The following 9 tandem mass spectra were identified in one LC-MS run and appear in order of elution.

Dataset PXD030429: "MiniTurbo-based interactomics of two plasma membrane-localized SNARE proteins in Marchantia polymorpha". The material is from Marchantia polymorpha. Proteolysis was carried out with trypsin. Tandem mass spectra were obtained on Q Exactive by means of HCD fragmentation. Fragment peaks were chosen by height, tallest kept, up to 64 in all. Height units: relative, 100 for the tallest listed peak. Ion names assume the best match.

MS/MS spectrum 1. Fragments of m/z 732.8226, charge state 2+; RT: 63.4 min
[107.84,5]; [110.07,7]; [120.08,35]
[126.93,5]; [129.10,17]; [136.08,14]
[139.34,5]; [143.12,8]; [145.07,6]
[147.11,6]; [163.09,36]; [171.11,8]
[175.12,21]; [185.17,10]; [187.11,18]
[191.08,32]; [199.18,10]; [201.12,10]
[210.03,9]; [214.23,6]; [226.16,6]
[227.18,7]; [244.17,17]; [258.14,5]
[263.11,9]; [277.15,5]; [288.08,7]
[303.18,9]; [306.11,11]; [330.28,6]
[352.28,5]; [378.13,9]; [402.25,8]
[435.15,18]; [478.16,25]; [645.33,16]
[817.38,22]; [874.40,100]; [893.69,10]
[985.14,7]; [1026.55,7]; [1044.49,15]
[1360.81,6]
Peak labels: imm. F 120.08, internal GL-28 143.12, a1 163.09, internal GL 171.11, y1 175.12, b1 191.08, internal DDG 288.08, y2 303.18, b2 306.11, y3 402.25, b4 478.16, y5 645.33, y7 817.38, y8 874.40
Top hit: [Carbamyl]-FDDGLGGDNEVQR
Confidence in the match: very likely
Mods: carbamylation on the N-terminus | Elemental formula: C59H89N19O25 | Bond coverage: 9 of 12 | Observed mass: 1463.631 Da | Order taken from the database: D3-G4, G7-D8, N9-E10

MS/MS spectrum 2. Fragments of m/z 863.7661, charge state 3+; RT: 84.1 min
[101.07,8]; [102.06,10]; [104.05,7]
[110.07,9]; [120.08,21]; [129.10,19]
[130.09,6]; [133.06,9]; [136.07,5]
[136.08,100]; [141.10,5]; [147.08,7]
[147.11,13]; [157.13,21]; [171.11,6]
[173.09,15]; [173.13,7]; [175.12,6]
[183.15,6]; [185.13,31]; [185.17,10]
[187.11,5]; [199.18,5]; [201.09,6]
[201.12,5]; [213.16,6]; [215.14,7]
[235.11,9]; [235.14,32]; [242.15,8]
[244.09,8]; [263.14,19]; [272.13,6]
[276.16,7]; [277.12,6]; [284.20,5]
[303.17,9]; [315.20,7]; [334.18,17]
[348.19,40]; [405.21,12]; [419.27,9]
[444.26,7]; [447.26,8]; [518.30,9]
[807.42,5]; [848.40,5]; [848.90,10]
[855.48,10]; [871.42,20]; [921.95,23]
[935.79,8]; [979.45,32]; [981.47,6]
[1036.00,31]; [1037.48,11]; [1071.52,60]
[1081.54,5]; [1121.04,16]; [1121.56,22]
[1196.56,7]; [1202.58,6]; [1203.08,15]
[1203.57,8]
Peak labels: imm. Q 101.07, imm. E 102.06, imm. F 120.08, y1-18 129.10, y1-17 130.09, imm. Y 136.08, y1 147.11, a2 157.13, internal VA 171.11, internal SL-28 173.13, b2 185.13, internal SL 201.12, internal AY 235.11, internal YV-28 235.14, internal YV 263.14, y2 276.16, internal VAL 284.20, internal AYV 334.18, b3 348.19, internal AYVA 405.21, a4 419.27, b4 447.26, b5 518.30, y15(2+) 848.40, y15(2+) M+1 848.90, y16(2+) 921.95, y17(2+) 979.45, y18(2+) 1036.00, y19(2+) 1071.52, y10 1081.54, y20(2+) 1121.04, y11 1196.56, y21(2+) 1202.58, y21(2+) M+1 1203.08
Top hit: LAYVALDFEQELDTSRSSSSLEK as its M+1 isotope
Confidence in the match: near certain
Mods: none | Elemental formula: C112H178N28O42 | Bond coverage: 11 of 22 | Observed mass: 2588.276 Da (M+1 peak) | Order taken from the database: L1-A2, E9-L12, T14-L21

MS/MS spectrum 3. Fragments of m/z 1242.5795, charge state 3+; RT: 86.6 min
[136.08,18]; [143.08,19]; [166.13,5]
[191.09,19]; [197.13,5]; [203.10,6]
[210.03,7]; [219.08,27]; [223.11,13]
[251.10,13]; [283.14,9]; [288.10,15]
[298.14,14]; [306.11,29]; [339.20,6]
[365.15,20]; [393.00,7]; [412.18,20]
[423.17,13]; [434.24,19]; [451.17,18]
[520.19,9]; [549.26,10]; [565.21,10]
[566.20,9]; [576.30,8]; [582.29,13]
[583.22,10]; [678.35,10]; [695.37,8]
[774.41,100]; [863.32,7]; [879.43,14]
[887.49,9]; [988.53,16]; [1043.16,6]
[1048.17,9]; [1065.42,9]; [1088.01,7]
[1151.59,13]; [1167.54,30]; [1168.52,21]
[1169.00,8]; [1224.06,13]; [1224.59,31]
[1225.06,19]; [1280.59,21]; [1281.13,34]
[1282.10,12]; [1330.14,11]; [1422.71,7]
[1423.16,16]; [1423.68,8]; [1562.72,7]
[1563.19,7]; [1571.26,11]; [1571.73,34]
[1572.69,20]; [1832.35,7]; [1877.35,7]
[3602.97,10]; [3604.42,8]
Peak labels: imm. Y 136.08, a2 191.09, internal TT 203.10, b2 219.08, internal SY-28 223.11, internal SY 251.10, internal NPA 283.14, b3-18 288.10, internal PAE 298.14, b3 306.11, internal SYN 365.15, internal NPAE 412.18, y4 434.24, b4-18 451.17, y5 549.26, b5-18 565.21, b5-17 566.20, y10(2+) 576.30, internal PAENAV 582.29, b5 583.22, y7 774.41, b8-17 863.32, y16(2+) 879.43, y8 887.49, y9 988.53, b10 1065.42, y10 1151.59, y21(2+) 1167.54, y22(2+) 1224.06, y23(2+) 1280.59, y24(2+) 1330.14, y26(2+) 1422.71, y29-17(2+) 1562.72, y29(2+) 1571.26
Top hit: SMSYNPAENAVLIC[Carbamidomethyl]SDVDGGSYELYTIPKDTTGR as its M+2 isotope
Confidence in the match: very likely
Mods: carbamidomethylation on C14 | Elemental formula: C159H247N41O58S2 | Bond coverage: 15 of 33 | Observed mass: 3724.717 Da (M+2 peak) | Order taken from the database: S1-M2, Y4-N5, P6-E8, N9-A10, C14-D18, G19-L24, P28-K29, T31-R34

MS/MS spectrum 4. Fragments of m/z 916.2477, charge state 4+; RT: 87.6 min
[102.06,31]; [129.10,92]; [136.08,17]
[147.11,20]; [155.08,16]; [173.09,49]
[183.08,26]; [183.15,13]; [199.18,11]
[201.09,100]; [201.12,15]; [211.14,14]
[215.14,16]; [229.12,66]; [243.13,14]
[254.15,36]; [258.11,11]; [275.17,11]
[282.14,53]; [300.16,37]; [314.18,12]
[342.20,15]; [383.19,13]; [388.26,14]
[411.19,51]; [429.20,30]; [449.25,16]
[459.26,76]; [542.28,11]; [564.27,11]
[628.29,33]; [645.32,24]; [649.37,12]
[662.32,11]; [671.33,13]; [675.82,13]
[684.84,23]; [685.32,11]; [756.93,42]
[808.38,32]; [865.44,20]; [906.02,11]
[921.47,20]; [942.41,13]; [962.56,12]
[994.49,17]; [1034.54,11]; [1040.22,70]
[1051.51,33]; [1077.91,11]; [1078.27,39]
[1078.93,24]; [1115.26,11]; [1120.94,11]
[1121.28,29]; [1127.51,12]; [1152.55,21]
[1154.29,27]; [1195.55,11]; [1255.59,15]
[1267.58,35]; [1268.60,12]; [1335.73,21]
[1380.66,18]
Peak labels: a1 102.06, y1-18 129.10, imm. Y 136.08, y1 147.11, internal PG 155.08, a2 173.09, b2-18 183.08, internal LP-28 183.15, b2 201.09, internal VE-28 201.12, internal LP 211.14, internal LT 215.14, internal VE 229.12, internal EL 243.13, b3-18 282.14, b3 300.16, internal VEL 342.20, b4-18 411.19, b4 429.20, internal PLTH 449.25, y5 459.26, b5 542.28, y7-17 628.29, y7 645.32, y15(2+) 756.93, y8 808.38, y18(2+) 906.02, y9 921.47, y19(2+) 962.56, y10 1034.54, y29(3+) 1040.22, y30(3+) 1077.91, y31(3+) 1120.94, y31(3+) M+1 1121.28, y25(2+) 1335.73
Top hit: EAVELPLTHPELYEDIGIKPPKGVILYGEPGTGK as its M+2 isotope
Confidence in the match: very likely
Mods: none | Elemental formula: C169H267N39O51 | Bond coverage: 14 of 33 | Observed mass: 3660.962 Da (M+2 peak) | Order taken from the database: E1-A2, P6-H9, P10-D15, G17-K19, P20-V24, G28-E29, P30-G33

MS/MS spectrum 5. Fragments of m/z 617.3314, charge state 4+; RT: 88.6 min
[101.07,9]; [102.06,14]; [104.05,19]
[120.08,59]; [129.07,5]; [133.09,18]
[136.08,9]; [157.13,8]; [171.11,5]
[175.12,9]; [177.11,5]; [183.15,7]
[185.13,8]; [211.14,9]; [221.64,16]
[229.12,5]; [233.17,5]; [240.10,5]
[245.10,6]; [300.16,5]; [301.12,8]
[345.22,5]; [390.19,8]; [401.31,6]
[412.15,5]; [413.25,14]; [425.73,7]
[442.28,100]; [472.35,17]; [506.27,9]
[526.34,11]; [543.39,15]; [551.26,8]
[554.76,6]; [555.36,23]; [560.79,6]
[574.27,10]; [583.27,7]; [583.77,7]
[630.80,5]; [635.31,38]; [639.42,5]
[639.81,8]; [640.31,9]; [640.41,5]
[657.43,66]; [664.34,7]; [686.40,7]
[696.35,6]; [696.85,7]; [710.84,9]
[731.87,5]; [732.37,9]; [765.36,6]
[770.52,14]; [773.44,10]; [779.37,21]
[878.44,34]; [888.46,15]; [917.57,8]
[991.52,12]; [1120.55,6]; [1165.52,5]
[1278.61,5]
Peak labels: imm. Q 101.07, imm. E 102.06, imm. M 104.05, imm. Y 136.08, y1 175.12, y4(2+) 221.64, internal AID 300.16, y3 345.22, y4 442.28, b4 506.27, b9(2+) 554.76, y5 555.36, b10-18(2+) 574.27, b10(2+) 583.27, b10(2+) M+1 583.77, b11-18(2+) 630.80, b5 635.31, b11(2+) 639.81, b11(2+) M+1 640.31, y6 686.40, b12(2+) 696.35, b12(2+) M+1 696.85, b13(2+) 731.87, b6 732.37, y7 773.44, y8 888.46, b10 1165.52, b11 1278.61
Top hit: RSVYEPM[Oxidation]QTGLIAIDSMIPIGR as its M+3 isotope
Confidence in the match: very likely
Mods: oxidation on M7 | Elemental formula: C107H179N29O33S2 | Bond coverage: 15 of 21 | Observed mass: 2465.296 Da (M+3 peak) | Order taken from the database: R1-Y4, M7-T9, I20-G21

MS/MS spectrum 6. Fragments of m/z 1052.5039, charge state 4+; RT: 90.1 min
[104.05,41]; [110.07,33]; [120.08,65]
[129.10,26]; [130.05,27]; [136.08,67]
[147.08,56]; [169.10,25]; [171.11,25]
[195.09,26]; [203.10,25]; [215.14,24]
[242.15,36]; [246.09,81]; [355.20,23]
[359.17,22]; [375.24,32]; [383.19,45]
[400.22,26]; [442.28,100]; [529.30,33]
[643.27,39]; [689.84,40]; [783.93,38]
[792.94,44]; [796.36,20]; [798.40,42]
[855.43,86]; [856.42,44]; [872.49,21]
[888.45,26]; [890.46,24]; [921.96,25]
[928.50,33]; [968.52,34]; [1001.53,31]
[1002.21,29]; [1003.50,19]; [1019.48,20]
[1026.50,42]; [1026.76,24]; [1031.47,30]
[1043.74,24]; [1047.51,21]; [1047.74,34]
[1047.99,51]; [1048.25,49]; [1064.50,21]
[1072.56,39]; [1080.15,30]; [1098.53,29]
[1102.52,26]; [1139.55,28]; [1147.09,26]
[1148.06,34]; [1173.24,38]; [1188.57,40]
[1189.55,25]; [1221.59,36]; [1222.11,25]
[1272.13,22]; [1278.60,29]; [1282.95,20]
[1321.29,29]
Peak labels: imm. M 104.05, imm. H 110.07, imm. F 120.08, imm. Y 136.08, y3 375.24, b5 643.27, b14(2+) 796.36, y7 798.40, y8 855.43, y9 968.52, p-18(4+) 1047.51, p-17(4+) 1047.74, p-17(4+) M+1 1047.99, p-17(4+) M+2 1048.25, y19(2+) 1098.53, y20-17(2+) 1139.55, y20(2+) 1148.06, y21(2+) 1221.59, y22(2+) 1272.13
Top hit: C[Carbamidomethyl]TMLHPGYGFLAENATFVDIC[Carbamidomethyl]RDHGLNFIGPNPDSIR as its M+2 isotope
Confidence in the match: very likely
Mods: carbamidomethylation on C1 and carbamidomethylation on C21 | Elemental formula: C185H278N52O55S3 | Bond coverage: 10 of 36 | Observed mass: 4205.986 Da (M+2 peak) | Order taken from the database: C1-H5, P6-N14, D19-F28, P31-D34, S35-R37

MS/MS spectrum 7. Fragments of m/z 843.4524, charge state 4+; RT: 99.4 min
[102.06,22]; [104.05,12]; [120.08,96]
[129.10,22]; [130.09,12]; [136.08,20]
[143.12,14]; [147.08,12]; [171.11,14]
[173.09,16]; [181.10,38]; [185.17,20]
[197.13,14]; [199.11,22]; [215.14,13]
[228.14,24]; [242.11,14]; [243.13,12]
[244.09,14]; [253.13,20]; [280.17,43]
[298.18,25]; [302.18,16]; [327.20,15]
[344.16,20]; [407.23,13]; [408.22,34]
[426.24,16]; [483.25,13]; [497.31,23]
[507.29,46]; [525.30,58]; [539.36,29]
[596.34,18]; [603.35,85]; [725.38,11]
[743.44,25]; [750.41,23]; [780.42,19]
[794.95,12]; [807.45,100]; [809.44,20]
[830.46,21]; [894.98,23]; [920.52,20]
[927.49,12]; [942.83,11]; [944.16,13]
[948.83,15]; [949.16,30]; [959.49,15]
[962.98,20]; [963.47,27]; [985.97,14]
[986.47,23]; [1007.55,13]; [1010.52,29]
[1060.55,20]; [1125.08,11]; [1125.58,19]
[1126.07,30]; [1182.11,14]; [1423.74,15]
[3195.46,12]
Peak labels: imm. E 102.06, imm. M 104.05, imm. F 120.08, y1-18 129.10, y1-17 130.09, internal GL-28 143.12, internal GL 171.11, internal PT-18 181.10, internal VP 197.13, internal PT 199.11, internal IE-28 215.14, b3 228.14, internal PGS 242.11, internal IE 243.13, internal NE 244.09, internal VPT-18 280.17, internal VPT 298.18, y5(2+) 302.18, internal PVM[Oxidation] 344.16, y3 407.23, b5-18 408.22, b5 426.24, internal PGSAGL 483.25, a6 497.31, b6-18 507.29, b6 525.30, y5-64 539.36, y5 603.35, y7-64 743.44, y6 750.41, y14(2+) 794.95, y7 807.45, y15(2+) 830.46, y16(2+) 894.98, y8 920.52, y27(3+) 948.83, y27(3+) M+1 949.16, y17(2+) 959.49, b12 1007.55, y19(2+) 1060.55, y20(2+) 1125.08, y20(2+) M+1 1125.58, y20(2+) M+2 1126.07, b29-17(2+) 1423.74
Top hit: AGVPTVPGSAGLIETTEEAVRVANEIGFPVM[Oxidation]IK as its M+2 isotope
Confidence in the match: very likely
Mods: oxidation on M31 | Elemental formula: C149H246N38O48S | Bond coverage: 15 of 32 | Observed mass: 3369.780 Da (M+2 peak) | Order taken from the database: A1-V3, P4-T5, P7-L12, V20-E25, P29-V30, M31-K33

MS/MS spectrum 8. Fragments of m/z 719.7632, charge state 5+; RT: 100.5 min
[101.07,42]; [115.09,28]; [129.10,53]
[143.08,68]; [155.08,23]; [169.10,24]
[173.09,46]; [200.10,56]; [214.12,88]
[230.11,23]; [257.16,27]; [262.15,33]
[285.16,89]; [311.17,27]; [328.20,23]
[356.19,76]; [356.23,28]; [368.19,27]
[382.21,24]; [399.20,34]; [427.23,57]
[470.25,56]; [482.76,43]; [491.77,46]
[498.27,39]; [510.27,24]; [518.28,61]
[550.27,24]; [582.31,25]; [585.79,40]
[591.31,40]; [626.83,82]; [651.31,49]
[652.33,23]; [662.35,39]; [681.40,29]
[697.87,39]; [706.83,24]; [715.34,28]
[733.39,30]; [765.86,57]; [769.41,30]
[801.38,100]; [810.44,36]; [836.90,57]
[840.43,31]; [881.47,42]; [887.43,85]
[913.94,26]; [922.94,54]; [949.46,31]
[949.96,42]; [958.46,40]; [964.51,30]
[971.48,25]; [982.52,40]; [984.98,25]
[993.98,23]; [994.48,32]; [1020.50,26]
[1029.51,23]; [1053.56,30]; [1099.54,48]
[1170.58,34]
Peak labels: imm. Q 101.07, internal AA-28 115.09, internal AA 143.08, internal AT-18 155.08, internal AT 173.09, internal AQ 200.10, internal AAA 214.12, internal TQ 230.11, y2 262.15, internal AAAA 285.16, internal NPV 311.17, b3 356.23, y4 470.25, b9-18(2+) 482.76, b9(2+) 491.77, b10-18(2+) 518.28, y10(2+) 550.27, b11-18(2+) 582.31, y11(2+) 585.79, b11(2+) 591.31, b12(2+) 626.83, y12(2+) 651.31, b13(2+) 662.35, b6 681.40, b14(2+) 697.87, y13-17(2+) 706.83, y13(2+) 715.34, b15(2+) 733.39, y14(2+) 765.86, y15(2+) 801.38, b7 810.44, y16(2+) 836.90, y7 840.43, b8 881.47, y17(2+) 887.43, y18-18(2+) 913.94, y18(2+) 922.94, y19-18(2+) 949.46, y19-17(2+) 949.96, y19(2+) 958.46, b9-18 964.51, y8 971.48, b9 982.52, y20-18(2+) 984.98, y20(2+) 993.98, y20(2+) M+1 994.48, y21-18(2+) 1020.50, y21(2+) 1029.51, b10 1053.56, y10 1099.54, y11 1170.58
Top hit: KLNPVEEATAQAAAAAAAAATAATQMAGAMQEIAHSR as its M+1 isotope
Confidence in the match: near certain
Mods: none | Elemental formula: C149H249N47O52S2 | Bond coverage: 27 of 36 | Observed mass: 3593.780 Da (M+1 peak) | Order taken from the database: K1-N3, P4-E6, G28-A29, Q31-I33, A34-H35, S36-R37

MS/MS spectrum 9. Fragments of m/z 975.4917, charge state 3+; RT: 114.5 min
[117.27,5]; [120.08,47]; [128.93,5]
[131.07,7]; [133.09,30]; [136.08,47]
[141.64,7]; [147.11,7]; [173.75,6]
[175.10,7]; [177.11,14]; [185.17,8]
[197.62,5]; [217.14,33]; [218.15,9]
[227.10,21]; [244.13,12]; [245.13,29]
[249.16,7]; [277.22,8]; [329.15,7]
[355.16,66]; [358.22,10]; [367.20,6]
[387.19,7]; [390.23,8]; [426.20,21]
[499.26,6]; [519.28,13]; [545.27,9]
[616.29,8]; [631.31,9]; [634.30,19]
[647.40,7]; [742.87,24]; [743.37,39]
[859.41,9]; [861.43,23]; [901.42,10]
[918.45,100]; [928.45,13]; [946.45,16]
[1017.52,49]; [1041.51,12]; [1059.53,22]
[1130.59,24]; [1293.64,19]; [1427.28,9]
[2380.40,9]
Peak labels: imm. F 120.08, imm. Y 136.08, y1 147.11, a2 217.14, y2 218.15, internal PE 227.10, internal ATA 244.13, b2 245.13, internal PEQ 355.16, b3 358.22, y4 390.23, internal PEQA 426.20, y5 519.28, y6-18 616.29, b6 631.31, y6 634.30, b8 859.41, y8 861.43, y9-17 901.42, y9 918.45, b9-18 928.45, b9 946.45, y10 1017.52, b10-18 1041.51, b10 1059.53, y11 1130.59
Top hit: MILSGELDSLPEQAFYLVGNIDEATAK
Confidence in the match: near certain
Mods: none | Elemental formula: C130H206N30O44S | Bond coverage: 15 of 26 | Observed mass: 2923.453 Da | Order taken from the database: M1-I2, S4-E6, L7-D8, P11-Y16, N20-I21, A24-T25